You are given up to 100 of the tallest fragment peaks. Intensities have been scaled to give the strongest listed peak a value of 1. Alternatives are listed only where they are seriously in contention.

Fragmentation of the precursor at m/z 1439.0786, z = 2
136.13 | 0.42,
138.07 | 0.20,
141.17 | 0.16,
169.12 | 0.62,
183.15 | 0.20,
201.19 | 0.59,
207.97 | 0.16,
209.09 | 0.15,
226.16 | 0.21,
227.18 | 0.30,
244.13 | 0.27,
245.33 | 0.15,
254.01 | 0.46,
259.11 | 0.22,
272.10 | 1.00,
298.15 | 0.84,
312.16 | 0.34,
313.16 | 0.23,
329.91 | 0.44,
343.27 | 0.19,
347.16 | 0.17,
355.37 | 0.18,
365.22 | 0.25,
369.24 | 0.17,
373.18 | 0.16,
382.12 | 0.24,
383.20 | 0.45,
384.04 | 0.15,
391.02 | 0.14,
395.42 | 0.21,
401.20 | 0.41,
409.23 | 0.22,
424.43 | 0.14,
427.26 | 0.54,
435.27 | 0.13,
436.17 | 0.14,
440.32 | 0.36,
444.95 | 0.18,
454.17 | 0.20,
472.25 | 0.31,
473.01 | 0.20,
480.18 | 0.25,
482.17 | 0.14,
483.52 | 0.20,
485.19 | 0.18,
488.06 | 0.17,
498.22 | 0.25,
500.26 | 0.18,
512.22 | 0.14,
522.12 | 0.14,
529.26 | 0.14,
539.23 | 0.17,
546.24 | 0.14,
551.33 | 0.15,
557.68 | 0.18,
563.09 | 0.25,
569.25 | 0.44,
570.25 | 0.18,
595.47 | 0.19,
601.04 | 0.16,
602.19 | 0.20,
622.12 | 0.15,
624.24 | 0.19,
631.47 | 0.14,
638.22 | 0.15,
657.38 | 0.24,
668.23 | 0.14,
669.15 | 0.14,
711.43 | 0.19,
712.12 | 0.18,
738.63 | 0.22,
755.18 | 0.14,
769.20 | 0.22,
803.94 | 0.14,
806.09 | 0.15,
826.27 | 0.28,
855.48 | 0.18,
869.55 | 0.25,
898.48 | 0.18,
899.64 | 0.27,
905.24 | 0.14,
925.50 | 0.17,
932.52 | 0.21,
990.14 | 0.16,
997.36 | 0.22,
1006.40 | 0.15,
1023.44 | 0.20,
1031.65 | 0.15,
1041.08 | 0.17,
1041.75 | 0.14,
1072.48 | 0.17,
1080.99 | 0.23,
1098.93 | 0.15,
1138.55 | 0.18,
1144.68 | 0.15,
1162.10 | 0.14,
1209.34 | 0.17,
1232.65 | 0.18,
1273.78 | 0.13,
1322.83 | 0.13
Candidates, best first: no reliable match
Observed mass: 2876.143 Da

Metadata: The origin of the sample is Mus musculus. The instrument was Orbitrap Fusion Lumos. MS2 resolution: low (0.5 m/z tolerance).